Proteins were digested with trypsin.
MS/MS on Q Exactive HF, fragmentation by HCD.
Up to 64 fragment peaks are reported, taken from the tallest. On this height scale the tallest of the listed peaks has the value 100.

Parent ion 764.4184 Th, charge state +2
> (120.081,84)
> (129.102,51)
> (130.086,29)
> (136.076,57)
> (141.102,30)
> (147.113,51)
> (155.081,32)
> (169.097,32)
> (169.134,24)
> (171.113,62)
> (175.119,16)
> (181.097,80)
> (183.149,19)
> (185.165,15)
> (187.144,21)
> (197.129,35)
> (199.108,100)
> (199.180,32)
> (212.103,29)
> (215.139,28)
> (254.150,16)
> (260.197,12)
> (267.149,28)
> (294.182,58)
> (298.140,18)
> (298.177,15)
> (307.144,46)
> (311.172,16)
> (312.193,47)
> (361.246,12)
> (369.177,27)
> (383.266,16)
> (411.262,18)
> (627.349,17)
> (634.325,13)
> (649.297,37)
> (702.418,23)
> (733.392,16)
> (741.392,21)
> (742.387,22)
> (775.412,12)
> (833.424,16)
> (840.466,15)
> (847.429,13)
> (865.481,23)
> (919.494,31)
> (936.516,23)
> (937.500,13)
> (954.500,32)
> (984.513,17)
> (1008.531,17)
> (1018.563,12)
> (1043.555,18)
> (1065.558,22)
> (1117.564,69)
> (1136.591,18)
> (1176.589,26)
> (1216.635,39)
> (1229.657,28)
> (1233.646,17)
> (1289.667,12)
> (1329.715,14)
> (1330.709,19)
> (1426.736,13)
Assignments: y1-H2O at 129.102; y1-NH3 at 130.086; Y immonium at 136.076; y1 at 147.113; a2 at 171.113; b2-H2O at 181.097; int. TI-CO at 187.144; int. TI-H2O at 197.129; b2 at 199.108; int. TI at 215.139; y2 at 260.197; b3-H2O at 294.182; b3 at 312.193; y3 at 361.246; a4 at 383.266; b4 at 411.262; y5 at 627.349; y6 at 741.392; y7 at 840.466; y8 at 954.500; y9 at 1117.564; y10 at 1216.635; y11 at 1329.715; y11 13C at 1330.709
Sequences that fit:
1) PTIVYNVNHETLK: 90%
Calculated mass: 1526.8093 Da
Precursor mass error: +8.5 ppm
Bond coverage: 10 of 12
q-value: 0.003
Neutral mass: 1526.822 Da
Cleavage: one end was not made by the enzyme
Order not fixed by the main ion series: P1-T2, H9-E10